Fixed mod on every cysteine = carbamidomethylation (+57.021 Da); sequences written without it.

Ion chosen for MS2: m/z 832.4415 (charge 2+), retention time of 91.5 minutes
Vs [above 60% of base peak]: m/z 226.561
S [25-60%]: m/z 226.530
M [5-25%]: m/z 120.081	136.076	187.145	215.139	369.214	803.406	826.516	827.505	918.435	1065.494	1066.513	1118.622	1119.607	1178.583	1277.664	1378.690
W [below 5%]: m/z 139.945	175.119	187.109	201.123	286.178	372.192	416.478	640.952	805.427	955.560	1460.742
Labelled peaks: 175.119 y1 +R; 803.406 y7; 918.435 y8 +D; 1065.494 y9 +F; 1178.583 y10 +L; 1277.664 y11 +V; 1378.690 y12 +T; 215.139 b2 +TL; 286.178 b3 +A; 369.214 b4-18; 187.145 a2; 120.081 imm F
Proposed peptides:
1. TLATVLFDSPEAMIR (prob. 99%)
Mods: none | Monoisotopic mass: 1662.8651 Da | Error: +2.0 ppm | Share of listed intensity explained: 33% | Backbone bonds with an ion: 8 of 14 | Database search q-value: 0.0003 | Observed mass: 1662.868 Da | Order not fixed by the main ion series: T1-L2, S9-I14

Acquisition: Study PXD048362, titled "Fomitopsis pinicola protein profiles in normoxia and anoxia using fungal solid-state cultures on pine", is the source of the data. The sample was prepared from Fomitopsis pinicola. The peptides come from proteins digested with trypsin. Acquired on Orbitrap Exploris 480.